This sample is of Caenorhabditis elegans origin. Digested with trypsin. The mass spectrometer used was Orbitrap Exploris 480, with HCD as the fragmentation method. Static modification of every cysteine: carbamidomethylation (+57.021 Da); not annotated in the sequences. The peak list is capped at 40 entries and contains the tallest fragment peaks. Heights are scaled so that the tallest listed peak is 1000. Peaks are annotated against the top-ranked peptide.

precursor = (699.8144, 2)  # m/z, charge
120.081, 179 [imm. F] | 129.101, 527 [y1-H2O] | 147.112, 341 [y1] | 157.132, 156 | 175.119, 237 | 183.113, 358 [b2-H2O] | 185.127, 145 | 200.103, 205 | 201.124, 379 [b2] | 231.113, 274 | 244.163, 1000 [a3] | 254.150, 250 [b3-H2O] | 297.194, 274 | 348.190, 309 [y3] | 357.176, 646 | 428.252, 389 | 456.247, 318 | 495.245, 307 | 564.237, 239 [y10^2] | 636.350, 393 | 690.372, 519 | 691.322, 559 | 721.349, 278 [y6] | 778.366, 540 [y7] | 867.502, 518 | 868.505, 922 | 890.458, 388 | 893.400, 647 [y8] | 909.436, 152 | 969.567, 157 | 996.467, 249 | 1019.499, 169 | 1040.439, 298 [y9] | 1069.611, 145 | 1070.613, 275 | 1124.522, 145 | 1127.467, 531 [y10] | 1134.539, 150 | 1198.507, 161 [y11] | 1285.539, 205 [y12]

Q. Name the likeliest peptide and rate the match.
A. LSASM(+15.99)DGPEFSNK, 99%